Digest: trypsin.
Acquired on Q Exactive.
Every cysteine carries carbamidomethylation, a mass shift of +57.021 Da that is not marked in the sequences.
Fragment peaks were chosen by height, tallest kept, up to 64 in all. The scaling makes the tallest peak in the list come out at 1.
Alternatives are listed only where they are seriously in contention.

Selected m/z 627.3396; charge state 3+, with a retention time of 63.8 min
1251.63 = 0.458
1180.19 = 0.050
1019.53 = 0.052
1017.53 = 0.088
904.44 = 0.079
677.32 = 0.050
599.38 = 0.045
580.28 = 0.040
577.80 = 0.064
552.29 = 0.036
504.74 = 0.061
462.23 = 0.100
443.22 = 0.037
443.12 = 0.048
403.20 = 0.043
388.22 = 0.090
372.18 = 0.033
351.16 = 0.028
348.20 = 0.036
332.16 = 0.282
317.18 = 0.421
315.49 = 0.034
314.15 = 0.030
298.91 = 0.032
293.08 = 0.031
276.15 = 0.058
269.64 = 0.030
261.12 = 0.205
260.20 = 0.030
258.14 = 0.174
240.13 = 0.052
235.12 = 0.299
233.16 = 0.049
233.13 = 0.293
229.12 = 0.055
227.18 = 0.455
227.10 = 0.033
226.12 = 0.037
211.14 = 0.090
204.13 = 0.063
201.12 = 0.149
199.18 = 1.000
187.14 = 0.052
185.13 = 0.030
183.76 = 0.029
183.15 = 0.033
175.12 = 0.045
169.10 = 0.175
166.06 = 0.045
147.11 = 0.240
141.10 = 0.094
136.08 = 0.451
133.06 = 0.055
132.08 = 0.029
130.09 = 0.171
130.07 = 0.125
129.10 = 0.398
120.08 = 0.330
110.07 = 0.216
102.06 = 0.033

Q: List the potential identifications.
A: LLAPYAPHLAEELWEK (confidence 99%)

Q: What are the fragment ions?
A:
mz,ion
147.11,y1
276.15,y2
462.23,y3
904.44,y7
1017.53,y8
577.80,y9++
1251.63,y10
227.18,b2
129.10,y1-H2O
130.09,y1-NH3
258.14,y2-H2O
199.18,a2
141.10,internal-AP-CO
169.10,internal-AP
185.13,internal-LA
233.13,internal-PY-CO
235.12,internal-PH
261.12,internal-PY
332.16,internal-APY
348.20,internal-PHL
403.20,internal-APYA
443.22,internal-LAEE
677.32,internal-PHLAEE
102.06,E immonium
110.07,H immonium
136.08,Y immonium